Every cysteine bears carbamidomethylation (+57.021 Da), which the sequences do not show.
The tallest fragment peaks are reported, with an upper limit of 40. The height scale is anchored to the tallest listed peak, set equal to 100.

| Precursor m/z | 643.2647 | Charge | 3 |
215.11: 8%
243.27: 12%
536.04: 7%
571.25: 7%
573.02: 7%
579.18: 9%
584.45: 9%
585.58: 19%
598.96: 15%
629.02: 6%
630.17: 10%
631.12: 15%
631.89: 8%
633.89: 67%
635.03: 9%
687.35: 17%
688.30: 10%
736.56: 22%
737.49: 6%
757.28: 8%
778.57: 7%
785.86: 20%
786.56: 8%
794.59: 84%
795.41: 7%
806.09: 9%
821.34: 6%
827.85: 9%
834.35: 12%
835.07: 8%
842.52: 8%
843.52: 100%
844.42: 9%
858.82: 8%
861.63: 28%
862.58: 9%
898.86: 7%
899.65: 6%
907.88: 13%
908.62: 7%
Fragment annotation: 843.52 = b7 or y12^2, 794.59 = y12-H3PO4^2, 736.56 = y10^2, 585.58 = b5 or b13^3, 687.35 = y10-H3PO4^2, 598.96 = y8-H2O^2, 243.27 = b2, 630.17 = b10^2, 215.11 = a2
ID: KNLTQEEMQRM(+15.99)S(+79.97)T(+79.97)R (55%) or KNLTQEEM(+15.99)QRMS(+79.97)T(+79.97)R (35%)
Same sequence; the site is what is uncertain.
Organism: Mus musculus

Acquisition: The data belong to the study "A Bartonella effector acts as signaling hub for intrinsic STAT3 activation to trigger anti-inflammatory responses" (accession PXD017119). Organism(s): Mus musculus. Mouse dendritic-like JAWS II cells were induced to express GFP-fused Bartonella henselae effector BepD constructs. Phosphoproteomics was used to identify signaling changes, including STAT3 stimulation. Mass spectrometer used: LTQ Orbitrap Elite. Expect fragment mass errors of up to 0.5 m/z.